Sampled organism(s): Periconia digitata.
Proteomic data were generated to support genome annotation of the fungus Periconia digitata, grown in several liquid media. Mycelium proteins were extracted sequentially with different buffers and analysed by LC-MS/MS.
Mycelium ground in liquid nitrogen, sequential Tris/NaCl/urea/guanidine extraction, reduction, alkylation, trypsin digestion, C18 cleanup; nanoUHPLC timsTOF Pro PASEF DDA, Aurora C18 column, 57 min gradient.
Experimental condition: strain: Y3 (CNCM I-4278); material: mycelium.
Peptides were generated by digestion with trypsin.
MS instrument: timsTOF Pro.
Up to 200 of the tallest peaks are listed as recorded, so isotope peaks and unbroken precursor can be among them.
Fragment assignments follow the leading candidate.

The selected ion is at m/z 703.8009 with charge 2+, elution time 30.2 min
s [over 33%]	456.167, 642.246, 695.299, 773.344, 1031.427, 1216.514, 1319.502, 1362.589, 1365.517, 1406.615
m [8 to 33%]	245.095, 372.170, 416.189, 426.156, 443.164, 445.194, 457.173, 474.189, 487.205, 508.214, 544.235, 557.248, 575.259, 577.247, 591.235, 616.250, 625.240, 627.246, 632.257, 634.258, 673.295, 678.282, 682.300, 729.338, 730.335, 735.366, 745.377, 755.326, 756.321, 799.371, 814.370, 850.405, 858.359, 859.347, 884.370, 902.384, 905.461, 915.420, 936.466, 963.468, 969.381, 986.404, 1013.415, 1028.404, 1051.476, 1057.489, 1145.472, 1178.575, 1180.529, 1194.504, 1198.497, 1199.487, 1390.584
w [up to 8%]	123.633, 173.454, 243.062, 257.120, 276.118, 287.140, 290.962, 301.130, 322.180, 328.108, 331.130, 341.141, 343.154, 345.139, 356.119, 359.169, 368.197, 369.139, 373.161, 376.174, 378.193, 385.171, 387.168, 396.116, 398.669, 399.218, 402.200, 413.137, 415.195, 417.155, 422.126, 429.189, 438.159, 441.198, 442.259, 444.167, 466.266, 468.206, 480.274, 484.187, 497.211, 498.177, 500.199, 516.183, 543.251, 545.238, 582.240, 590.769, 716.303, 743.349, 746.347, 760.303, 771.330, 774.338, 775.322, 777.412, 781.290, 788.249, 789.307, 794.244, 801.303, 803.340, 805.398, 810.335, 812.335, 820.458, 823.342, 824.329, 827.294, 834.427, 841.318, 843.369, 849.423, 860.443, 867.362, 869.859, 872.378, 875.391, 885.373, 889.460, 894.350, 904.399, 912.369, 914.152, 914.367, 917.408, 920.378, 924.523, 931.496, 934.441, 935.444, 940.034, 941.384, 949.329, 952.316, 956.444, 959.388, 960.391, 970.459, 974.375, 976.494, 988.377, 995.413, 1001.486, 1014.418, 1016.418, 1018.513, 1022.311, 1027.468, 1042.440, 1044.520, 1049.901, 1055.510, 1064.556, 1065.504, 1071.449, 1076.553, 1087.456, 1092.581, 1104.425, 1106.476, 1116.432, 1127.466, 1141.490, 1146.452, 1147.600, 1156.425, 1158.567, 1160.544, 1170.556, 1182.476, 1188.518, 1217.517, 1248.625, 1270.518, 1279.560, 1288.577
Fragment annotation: 634.258 = y6; 474.189 = b4; 773.344 = b6; 902.384 = b7; 1031.427 = b8; 1145.472 = b9; 1216.514 = b10; 487.205 = y5-H2O; 616.250 = y6-H2O; 729.338 = y7-H2O; 915.420 = y8-H2O; 341.141 = b3-H2O; 456.167 = b4-H2O; 642.246 = b5-H2O; 755.326 = b6-H2O; 884.370 = b7-H2O; 1013.415 = b8-H2O; 1127.466 = b9-H2O; 1198.497 = b10-H2O; 1270.518 = b11-NH3; 1188.518 = a10; 695.299 = p-NH3++; 345.139 = int. TQD; 415.195 = int. DWL; 543.251 = int. QDWL; 544.235 = int. DWLE; 457.173 = b4-H2O M+1; 545.238 = int. DWLE M+1; 730.335 = y7-H2O M+1; 885.373 = b7-H2O M+1; 1014.418 = b8-H2O M+1; 1217.517 = b10 M+1
Putative peptide: ETQDWLEENAAT
ID confidence: 99%
Chemical formula: C59H87N15O25 | Monoisotopic mass: 1405.5998 Da | Protein: Endoplasmic reticulum chaperone BiP (PDIGIT_LOCUS5104, A0A9W4U9G3) | Species: Periconia digitata | Peptide ends: one end was not made by the enzyme | Order not shown by the fragments: E1-D4, W5-L6, A11-T12